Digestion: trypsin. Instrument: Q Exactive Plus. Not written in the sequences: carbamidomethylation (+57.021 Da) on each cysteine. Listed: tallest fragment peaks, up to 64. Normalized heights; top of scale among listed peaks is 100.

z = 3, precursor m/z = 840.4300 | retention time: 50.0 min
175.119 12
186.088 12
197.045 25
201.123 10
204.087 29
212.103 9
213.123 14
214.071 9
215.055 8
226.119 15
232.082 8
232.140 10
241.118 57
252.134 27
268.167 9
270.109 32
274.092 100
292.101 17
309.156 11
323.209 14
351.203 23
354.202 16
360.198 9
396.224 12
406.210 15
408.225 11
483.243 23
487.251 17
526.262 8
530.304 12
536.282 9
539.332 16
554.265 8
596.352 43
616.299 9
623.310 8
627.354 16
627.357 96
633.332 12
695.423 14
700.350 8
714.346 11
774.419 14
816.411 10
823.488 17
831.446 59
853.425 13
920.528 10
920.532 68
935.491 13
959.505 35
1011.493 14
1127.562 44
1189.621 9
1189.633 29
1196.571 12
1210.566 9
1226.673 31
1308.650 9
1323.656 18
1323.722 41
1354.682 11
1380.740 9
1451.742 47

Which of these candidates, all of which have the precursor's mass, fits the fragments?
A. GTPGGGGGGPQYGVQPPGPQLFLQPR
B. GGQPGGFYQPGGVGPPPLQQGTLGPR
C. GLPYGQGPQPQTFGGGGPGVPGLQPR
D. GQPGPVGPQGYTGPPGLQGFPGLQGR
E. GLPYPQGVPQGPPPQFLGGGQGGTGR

D. A count of matched b and y ions gives 1 for A, 1 for B, 5 for C, 14 for D and 3 for E.

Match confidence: 99%
Ions assigned: 175.12 y1, 232.14 y2, 360.20 y3, 530.30 y5, 627.36 y6, 774.42 y7, 831.45 y8, 959.51 y9, 1226.67 y12, 1323.72 y13, 1380.74 y14, 186.09 b2, 536.28 b6, 1196.57 b13, 252.13 int(PGP), 268.17 int(PGL), 309.16 int(GPPG), 351.20 int(PGPV), 396.22 int(PGLQ), 408.23 int(PGPVG)